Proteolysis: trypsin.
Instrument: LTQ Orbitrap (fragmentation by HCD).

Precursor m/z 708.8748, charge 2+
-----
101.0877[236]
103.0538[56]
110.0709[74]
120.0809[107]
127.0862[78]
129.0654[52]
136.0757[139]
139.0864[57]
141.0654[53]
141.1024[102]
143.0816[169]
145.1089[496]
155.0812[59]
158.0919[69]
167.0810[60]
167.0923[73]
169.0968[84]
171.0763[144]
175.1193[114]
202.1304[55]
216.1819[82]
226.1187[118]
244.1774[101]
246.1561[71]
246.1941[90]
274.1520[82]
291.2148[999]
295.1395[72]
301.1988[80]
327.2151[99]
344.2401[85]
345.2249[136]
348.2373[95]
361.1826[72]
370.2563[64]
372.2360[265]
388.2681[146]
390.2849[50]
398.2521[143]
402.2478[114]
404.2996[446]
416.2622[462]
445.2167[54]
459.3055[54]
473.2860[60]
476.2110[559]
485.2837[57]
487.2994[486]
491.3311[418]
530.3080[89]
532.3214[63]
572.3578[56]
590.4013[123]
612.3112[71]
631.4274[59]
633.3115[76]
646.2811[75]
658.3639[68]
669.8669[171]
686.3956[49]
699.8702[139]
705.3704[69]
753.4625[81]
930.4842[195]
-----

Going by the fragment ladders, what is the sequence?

With m/z 708.8748 and charge 2+, the precursor has a neutral mass of 1415.735 Da.

The y ions, taken from the C-terminus, build up from water plus a proton (19.018):
y1 291.2148: +272.1970 = K(+144.10)
y2 404.2996: +113.0848 = L/I
y3 491.3311: +87.0315 = S
y4 590.4013: +99.0702 = V
y5 753.4625: +163.0612 = Y
From the end of the y ladder to the whole peptide (MH+): 663.28 = a gap (residues unknown)

Starting from a proton (1.007), the b series reads from the N-terminus:
b1 274.1520: +273.1447 = E with the terminal +144.10
b2 361.1826: +87.0306 = S
b3 476.2110: +115.0284 = D

The complement of y 753.4625 lies 188.08 from b 476.2110: perhaps G + M, or S + T (order unknown)

These steps get as far as [+144.1021]-ESD{188.08}YVSLK[+144.1021], leaving the gaps open. Any L could be I.

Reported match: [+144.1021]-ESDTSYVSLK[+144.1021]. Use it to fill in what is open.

TS weighs 188.080, for the gap of 188.08.
The peptide's calculated mass is 1415.739 Da.

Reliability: secure, 99%
Ions assigned: 136.0757 Imm-Y; 145.1089 intact tag; 246.1561 a1; 274.1520 b1; 291.2148 y1; 361.1826 b2; 404.2996 y2; 476.2110 b3; 491.3311 y3; 590.4013 y4; 646.2811 b5-H2O; 699.8702 precursor-H2O++; 753.4625 y5